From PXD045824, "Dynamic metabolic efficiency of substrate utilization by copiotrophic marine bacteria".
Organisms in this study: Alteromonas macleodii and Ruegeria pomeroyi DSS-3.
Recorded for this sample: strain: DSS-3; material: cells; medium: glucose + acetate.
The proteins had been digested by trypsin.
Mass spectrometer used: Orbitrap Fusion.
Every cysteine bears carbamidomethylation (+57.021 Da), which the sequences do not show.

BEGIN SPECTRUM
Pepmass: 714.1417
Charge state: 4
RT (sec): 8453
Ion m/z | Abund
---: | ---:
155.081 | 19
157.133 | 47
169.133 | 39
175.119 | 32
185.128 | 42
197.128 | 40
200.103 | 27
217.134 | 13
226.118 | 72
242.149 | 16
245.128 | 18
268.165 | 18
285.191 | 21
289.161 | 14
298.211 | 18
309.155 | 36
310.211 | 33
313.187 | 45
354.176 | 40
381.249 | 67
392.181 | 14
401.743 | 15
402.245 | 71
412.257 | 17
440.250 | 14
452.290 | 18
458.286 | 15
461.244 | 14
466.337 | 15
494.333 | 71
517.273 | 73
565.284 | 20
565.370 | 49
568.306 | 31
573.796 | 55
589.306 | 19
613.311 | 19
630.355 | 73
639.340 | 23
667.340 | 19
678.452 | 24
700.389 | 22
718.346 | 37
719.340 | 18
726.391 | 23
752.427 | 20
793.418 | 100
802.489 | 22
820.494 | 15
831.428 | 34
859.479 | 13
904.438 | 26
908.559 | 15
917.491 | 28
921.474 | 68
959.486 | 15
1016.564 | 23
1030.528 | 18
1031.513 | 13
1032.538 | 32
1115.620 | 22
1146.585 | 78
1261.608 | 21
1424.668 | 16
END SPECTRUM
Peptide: LAPVLALPGATLQAIYDPQQYIDLNR
Match confidence: 50%
Next best: LAPVLALPGATLQALYDPQQYIDLNR (50%)
Mass alone cannot separate the I and L versions.
Precursor neutral mass: 2852.538 Da
Interpreted peaks for the first candidate: 175.12 (y1), 289.16 (y2), 402.25 (y3), 517.27 (y4), 630.36 (y5), 793.42 (y6), 921.47 (y7), 461.24 (y7²⁺), 1146.59 (y9), 573.80 (y9²⁺), 1261.61 (y10), 1424.67 (y11), 185.13 (b2), 381.25 (b4), 494.33 (b5), 565.37 (b6), 678.45 (b7), 565.28 (y9-NH3²⁺), 157.13 (a2), 466.34 (a5), 155.08 (internal PG), 169.13 (internal PV-CO), 197.13 (internal PV), 200.10 (internal QA), 226.12 (internal PQ), 242.15 (internal LQ), 268.17 (internal APV), 298.21 (internal LAL), 310.21 (internal PVL), 313.19 (internal LQA), 354.18 (internal PQQ), 392.18 (internal IYD), 440.25 (internal PGATL), 568.31 (internal PGATLQ)